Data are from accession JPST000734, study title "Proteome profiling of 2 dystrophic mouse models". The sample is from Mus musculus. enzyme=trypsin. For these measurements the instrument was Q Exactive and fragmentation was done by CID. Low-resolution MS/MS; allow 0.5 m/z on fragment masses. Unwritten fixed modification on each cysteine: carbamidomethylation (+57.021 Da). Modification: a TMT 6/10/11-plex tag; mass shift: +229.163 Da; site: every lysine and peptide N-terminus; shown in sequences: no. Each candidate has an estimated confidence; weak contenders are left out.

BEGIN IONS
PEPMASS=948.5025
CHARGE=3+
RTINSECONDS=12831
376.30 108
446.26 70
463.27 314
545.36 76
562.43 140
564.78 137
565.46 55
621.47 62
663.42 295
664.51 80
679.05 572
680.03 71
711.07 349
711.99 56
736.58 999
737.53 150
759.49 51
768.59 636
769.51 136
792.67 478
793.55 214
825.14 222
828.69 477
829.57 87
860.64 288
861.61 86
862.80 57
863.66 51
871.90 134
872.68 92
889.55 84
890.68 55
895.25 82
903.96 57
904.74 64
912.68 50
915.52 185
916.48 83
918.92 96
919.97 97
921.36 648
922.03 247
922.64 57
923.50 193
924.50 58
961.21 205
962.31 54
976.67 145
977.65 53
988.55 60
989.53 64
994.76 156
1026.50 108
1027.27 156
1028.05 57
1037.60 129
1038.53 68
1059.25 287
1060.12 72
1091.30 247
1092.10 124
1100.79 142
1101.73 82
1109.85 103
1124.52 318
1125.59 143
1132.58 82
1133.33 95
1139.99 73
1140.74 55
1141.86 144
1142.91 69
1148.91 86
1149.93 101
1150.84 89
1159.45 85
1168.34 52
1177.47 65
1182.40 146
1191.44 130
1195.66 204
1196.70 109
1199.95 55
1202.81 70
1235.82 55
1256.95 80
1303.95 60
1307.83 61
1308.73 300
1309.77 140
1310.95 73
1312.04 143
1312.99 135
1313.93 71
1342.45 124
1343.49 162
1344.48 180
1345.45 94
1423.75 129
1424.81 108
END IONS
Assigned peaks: 376.30 is y1 +K, 463.27 is y2 +S, 562.43 is y3 +V, 663.42 is y4 +T, 923.50 is y6 +ME, 1037.60 is y7 +N, 1124.52 is y8 +S, 1195.66 is y9 +A, 1308.73 is y10 +L, 1423.75 is y11 +D, 711.07 is b8(2+), 768.59 is b9(2+) +D, 825.14 is b10(2+) +L, 860.64 is b11(2+) +A, 903.96 is b12(2+) +S, 961.21 is b13(2+) +N, 1026.50 is b14(2+) +M, 1091.30 is b15(2+) +E, 1141.86 is b16(2+) +T, 545.36 is y3-NH3, 759.49 is b9-H2O(2+), 1132.58 is b16-H2O(2+), 664.51 is y4 isotope, 924.50 is y6 isotope, 1038.53 is y7 isotope, 1125.59 is y8 isotope, 1196.70 is y9 isotope, 1309.77 is y10 isotope, 1424.81 is y11 isotope
Top candidate: SELKM[Oxidation]EIDDLASNMETVSK, 99%
Mods: oxidation on M5
Precursor mass error: -2.0 ppm
Matched intensity: 35%
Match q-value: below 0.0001
Species: Mus musculus
Neutral mass: 2842.486 Da
Order taken from the database: S1-D8